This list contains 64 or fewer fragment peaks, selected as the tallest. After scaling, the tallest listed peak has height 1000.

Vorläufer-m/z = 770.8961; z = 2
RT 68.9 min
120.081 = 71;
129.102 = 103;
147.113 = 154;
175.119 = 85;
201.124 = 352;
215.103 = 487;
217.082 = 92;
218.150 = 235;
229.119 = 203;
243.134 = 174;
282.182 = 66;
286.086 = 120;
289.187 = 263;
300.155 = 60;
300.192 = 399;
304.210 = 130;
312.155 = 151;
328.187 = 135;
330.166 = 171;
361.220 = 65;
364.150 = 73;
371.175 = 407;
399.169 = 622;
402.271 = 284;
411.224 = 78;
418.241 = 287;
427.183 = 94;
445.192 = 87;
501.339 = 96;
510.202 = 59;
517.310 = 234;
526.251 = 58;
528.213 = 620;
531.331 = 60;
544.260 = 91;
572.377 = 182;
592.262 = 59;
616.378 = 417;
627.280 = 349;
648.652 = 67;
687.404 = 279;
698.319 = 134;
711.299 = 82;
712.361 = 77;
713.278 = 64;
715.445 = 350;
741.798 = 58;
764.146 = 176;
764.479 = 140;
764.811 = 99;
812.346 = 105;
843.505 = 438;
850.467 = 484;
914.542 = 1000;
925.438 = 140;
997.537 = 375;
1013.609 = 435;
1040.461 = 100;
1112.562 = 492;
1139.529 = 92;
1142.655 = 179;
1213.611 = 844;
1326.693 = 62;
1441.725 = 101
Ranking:
#1 VN[Deamidated]LTDFYDAVLAAK: 98%
Chemical formula: C71H109N15O23 | Calculated mass: 1539.7821 Da | Precursor error: -2.9 ppm | Backbone bonds with an ion: 13 of 13 | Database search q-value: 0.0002 | Precursor neutral mass: 1539.778 Da | Order taken from the database: none
Peak identities: 120.081 is immonium F | 129.102 is y1-H2O | 147.113 is y1 | 201.124 is y2-NH3 | 215.103 is b2 | 217.082 is TD internal | 218.150 is y2 | 229.119 is N[Deamidated]L internal | 289.187 is y3 | 300.192 is a3 | 312.155 is N[Deamidated]LT-H2O internal | 328.187 is b3 | 330.166 is N[Deamidated]LT internal | 364.150 is TDF internal | 402.271 is y4 | 411.224 is b4-H2O | 445.192 is N[Deamidated]LTD internal | 501.339 is y5 | 526.251 is b5-H2O | 544.260 is b5 | 572.377 is y6 | 687.404 is y7 | 712.361 is y13-H2O++ | 850.467 is y8 | 997.537 is y9 | 1040.461 is b9 | 1112.562 is y10 | 1139.529 is b10 | 1213.611 is y11 | 1326.693 is y12 | 1441.725 is y13

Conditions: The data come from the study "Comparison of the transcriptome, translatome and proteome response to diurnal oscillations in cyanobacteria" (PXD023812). The analysed material came from Synechocystis sp. PCC 6803 substr. GT-I. Recorded for this sample: strain: PCC 6803 substrain GT-I; material: cells; medium: BG-11; setting: turbidostat photobioreactor, artificial day-night light regime, 7% CO2. Protease for the digest: trypsin. These are HCD spectra acquired on Q Exactive HF.